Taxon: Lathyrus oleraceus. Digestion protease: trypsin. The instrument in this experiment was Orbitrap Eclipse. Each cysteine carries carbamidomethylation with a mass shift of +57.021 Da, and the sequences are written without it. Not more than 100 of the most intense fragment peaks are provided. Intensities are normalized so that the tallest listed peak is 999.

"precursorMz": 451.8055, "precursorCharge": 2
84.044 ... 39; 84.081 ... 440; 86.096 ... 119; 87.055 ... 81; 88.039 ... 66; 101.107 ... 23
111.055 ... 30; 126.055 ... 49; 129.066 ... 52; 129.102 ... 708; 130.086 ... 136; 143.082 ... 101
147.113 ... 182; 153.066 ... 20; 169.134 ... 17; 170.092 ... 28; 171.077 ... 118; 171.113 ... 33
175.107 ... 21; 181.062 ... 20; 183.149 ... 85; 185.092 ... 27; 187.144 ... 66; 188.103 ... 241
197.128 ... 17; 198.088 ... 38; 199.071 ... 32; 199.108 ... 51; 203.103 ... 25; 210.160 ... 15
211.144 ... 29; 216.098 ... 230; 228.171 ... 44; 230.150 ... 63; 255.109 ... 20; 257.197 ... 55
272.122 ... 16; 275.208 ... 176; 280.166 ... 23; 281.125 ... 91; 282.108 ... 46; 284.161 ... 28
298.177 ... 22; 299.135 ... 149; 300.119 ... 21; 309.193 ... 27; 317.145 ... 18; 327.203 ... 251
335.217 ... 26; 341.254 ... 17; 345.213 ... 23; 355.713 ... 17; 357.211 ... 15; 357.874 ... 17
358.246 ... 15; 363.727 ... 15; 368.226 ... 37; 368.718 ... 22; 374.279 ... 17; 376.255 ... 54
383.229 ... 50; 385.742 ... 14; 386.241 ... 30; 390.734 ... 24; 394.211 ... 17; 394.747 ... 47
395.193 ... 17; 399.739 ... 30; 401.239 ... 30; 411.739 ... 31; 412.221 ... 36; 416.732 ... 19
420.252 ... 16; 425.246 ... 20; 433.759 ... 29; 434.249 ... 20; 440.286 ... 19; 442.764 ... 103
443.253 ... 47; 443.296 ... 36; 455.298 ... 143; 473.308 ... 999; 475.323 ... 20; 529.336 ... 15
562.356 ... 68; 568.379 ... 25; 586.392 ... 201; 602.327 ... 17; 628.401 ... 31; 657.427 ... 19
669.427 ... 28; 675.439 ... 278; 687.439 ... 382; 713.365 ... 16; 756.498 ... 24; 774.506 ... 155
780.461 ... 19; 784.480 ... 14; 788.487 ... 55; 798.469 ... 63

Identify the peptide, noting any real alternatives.
KVLSTVKK [99%]

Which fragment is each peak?
immonium K-NH3 = 84.081 | immonium L/I = 86.096 | a1 = 101.107 | y1-H2O = 129.102 | y1-NH3 = 130.086 | y1 = 147.113 | b2-H2O = 210.160 | b2-NH3 = 211.144 | b2 = 228.171 | y2-H2O = 257.197 | y2 = 275.208 | b3 = 341.254 | y3 = 374.279 | p-NH3++ = 443.296 | y4 = 475.323 | b5 = 529.336 | y5 = 562.356 | b6 = 628.401 | y6-H2O = 657.427 | y6 = 675.439 | b7 = 756.498 | y7 = 774.506
Probable second peptide in the scan: NTTIPTKK, 2+, precursor 451.77. Ions: b2 = 216.098 | b3 = 317.145 | y3 = 376.255 | y4 = 473.308 | y5 = 586.392 | y6 = 687.439 | y7 = 788.487